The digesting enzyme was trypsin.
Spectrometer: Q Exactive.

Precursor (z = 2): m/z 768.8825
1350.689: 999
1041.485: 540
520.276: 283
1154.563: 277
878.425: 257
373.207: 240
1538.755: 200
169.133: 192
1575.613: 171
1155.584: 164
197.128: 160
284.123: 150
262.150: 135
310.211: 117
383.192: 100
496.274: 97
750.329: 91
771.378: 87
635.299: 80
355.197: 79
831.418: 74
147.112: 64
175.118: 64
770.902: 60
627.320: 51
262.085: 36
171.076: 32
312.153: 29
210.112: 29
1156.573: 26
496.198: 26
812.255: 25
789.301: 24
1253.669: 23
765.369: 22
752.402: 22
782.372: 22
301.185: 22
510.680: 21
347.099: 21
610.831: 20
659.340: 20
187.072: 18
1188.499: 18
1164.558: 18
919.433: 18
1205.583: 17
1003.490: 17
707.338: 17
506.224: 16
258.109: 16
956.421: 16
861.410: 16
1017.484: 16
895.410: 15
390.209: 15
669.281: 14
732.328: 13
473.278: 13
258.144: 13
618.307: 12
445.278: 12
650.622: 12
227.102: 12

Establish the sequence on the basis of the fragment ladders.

The precursor ion (m/z 768.8825, charge 2+) has a neutral mass of 1535.750 Da.

Start at 19.018 (water plus a proton) and follow the y series from the C-terminus:
y1 147.112: +128.094 = K
y3 373.207: +226.095 = a gap consistent with E + P
y4 520.276: +147.069 = F
y5 635.299: +115.023 = D
y6 750.329: +115.030 = D
y7 878.425: +128.096 = K
y8 1041.485: +163.060 = Y
y9 1154.563: +113.078 = L/I
y11 1350.689: +196.126 = a gap consistent with P + V
From the final y ion to the full peptide (MH+): 186.07 = a gap consistent with W, or A + D, or E + G

b ions read from the N-terminal end; the starting point is a proton (1.007):
b 187.072: +186.065 = a gap consistent with W, or A + D, or E + G
b 284.123: +97.051 = P
b 383.192: +99.069 = V
b 496.274: +113.082 = L/I
b 659.340: +163.066 = Y
b 1017.484: +358.144 = an unassigned stretch
b 1164.558: +147.074 = F
Remaining mass between the last b ion and MH+ - H2O: 354.19 = an unassigned stretch

These singly charged ions give only part of the sequence: <186.065>PVLYKDDF<226.095>K. Leu and Ile weigh the same, so both are written L.

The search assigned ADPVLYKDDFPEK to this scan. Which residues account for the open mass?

186.065: AD, 186.064 by calculation
226.095: PE, 226.095 by calculation
The peptide's calculated mass is 1535.751 Da.

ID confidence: high
Ion assignments: y1 (147.112), internal PV-CO (169.133), b2 (187.072), internal PV (197.128), internal PE (227.102), y2-H2O (258.144), b3 (284.123), internal PVL (310.211), internal DPV (312.153), y3-H2O (355.197), y3 (373.207), b4 (383.192), internal PVLY (473.278), b5 (496.274), internal KDDF (506.224), y4 (520.276), y10²⁺ (627.320), y5 (635.299), b6 (659.340), y6 (750.329), y7 (878.425), b9 (1017.484), y8 (1041.485), y9 (1154.563), b10 (1164.558), y11 (1350.689)